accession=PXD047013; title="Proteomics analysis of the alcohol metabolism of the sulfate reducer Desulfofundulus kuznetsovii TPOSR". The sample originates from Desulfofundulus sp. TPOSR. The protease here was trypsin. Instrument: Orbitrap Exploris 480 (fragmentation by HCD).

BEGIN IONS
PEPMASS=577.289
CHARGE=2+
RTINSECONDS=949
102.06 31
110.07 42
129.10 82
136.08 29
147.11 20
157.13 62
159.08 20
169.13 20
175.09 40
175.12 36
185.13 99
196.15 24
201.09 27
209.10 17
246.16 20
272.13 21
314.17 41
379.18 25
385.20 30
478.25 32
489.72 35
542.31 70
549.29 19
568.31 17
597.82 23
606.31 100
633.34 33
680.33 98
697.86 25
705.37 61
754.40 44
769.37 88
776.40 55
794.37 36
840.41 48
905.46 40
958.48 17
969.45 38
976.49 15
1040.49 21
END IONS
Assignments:
y1	175.12
y3	379.18
y4	478.25
y5	549.29
y6	606.31
y7	769.37
y7^2	385.20
y8	840.41
y9	969.45
y10	1040.49
b2	185.13
b3	314.17
y6-CH4SO	542.31
y9-CH4SO	905.46
y10-CH4SO	976.49
a2	157.13
AEA internal	272.13
immonium E	102.06
immonium Y	136.08
First choice: LAEAYGAVGM[Oxidation]R (99%)
Formula: C49H80N14O16S | Calculated monoisotopic mass: 1152.5597 Da | Explained intensity: 53% | Bond coverage: 9 of 10 | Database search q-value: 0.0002 | Source protein: Acetolactate synthase (SAMN02745219_01104, A0A1M6E5E3) | Position in protein: 494-504 | Precursor neutral mass: 1152.563 Da | Residues the ladder does not order: G9-M10